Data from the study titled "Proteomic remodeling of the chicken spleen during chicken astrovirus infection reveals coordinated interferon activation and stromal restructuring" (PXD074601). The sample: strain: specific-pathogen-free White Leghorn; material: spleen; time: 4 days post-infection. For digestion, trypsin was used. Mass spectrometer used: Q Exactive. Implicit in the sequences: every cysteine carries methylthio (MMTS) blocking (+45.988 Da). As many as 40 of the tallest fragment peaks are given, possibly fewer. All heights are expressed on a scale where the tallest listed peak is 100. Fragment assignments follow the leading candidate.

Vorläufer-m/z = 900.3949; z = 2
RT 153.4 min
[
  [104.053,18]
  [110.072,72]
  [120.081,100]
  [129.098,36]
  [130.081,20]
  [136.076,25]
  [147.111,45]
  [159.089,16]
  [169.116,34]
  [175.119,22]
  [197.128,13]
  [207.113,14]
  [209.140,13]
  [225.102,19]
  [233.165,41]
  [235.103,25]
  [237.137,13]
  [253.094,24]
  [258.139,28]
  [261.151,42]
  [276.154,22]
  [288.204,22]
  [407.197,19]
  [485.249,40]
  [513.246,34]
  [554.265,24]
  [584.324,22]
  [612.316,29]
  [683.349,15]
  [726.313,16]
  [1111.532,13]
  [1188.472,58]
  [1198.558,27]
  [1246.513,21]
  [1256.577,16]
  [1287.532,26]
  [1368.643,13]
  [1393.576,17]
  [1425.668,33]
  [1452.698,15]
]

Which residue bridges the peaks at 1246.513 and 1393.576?
gap=147.063; residue=phenylalanine (F); residue mass=147.068

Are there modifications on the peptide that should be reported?
No, none to report.

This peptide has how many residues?
15 residues long.

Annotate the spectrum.
y1 +K 147.11 | y2 +E 276.15 | y3 +M 407.20 | y4 +F 554.27 | y6 +GD 726.31 | y10 1188.47 | y11 +V 1287.53 | b4 513.25 | b5 +V 612.32 | b6 +A 683.35 | b11 1246.51 | b12 +F 1393.58 | a2 233.17 | a4 485.25 | DH internal 253.09 | immonium M 104.05 | immonium H 110.07 | immonium F 120.08

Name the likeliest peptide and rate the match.
1. LFDHVAECLGDFMEK | firm, 99%